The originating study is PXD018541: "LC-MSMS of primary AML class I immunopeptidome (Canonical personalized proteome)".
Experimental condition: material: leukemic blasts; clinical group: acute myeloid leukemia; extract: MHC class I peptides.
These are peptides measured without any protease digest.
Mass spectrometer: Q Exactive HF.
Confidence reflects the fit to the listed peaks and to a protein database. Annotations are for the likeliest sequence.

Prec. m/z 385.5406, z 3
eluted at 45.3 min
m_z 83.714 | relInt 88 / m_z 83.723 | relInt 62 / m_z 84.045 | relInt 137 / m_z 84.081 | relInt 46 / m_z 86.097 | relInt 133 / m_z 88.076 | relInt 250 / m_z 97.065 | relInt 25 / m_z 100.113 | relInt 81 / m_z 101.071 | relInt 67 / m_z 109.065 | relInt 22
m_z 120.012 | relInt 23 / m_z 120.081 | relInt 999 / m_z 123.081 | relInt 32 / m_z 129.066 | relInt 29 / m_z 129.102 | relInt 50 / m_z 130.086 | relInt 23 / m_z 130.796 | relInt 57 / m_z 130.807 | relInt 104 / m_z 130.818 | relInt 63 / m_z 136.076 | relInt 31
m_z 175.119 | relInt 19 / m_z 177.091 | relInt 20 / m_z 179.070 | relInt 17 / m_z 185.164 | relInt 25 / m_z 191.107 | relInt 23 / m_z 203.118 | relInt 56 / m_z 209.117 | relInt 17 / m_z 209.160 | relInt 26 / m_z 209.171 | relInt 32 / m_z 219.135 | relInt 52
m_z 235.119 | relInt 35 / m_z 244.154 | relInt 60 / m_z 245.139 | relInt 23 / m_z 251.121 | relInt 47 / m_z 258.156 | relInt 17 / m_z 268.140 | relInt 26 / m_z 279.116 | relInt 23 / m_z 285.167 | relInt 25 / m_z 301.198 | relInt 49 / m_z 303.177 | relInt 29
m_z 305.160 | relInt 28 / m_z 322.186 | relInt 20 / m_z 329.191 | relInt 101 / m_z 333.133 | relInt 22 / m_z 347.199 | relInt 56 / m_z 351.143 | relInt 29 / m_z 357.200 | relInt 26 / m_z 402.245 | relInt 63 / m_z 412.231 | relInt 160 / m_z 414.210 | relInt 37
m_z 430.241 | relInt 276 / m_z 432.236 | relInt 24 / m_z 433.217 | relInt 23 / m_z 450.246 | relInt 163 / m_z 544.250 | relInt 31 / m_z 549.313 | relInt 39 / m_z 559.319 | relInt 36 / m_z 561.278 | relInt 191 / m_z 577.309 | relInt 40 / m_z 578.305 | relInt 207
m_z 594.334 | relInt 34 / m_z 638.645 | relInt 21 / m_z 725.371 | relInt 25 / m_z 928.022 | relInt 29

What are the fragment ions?
| m/z | ion |
|---|---|
| 120.081 | imm(F) |
| 430.241 | b4 |
| 578.305 | y4 |
| 561.278 | y4-NH3 |
| 450.246 | y3 |
| 412.231 | b4-H2O |
| 84.045 | imm(Q-NH3) |
| 329.191 | b3 |
| 101.071 | imm(Q) |
| 402.245 | a4 |
| 301.198 | a3 |
| 577.309 | b5 |
| 549.313 | a5 |
| 305.160 | y2-NH3 |
| 285.167 | QR internal |
| 725.371 | y5 |
| 432.236 | y3-H2O |
| 433.217 | y3-NH3 |
| 322.186 | y2 |
| 258.156 | b2 |

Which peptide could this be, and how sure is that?
RTATFQQRF
Estimated probability: 0.99

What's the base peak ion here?
mz=120.081; ion=imm(F); description=the immonium ion of phenylalanine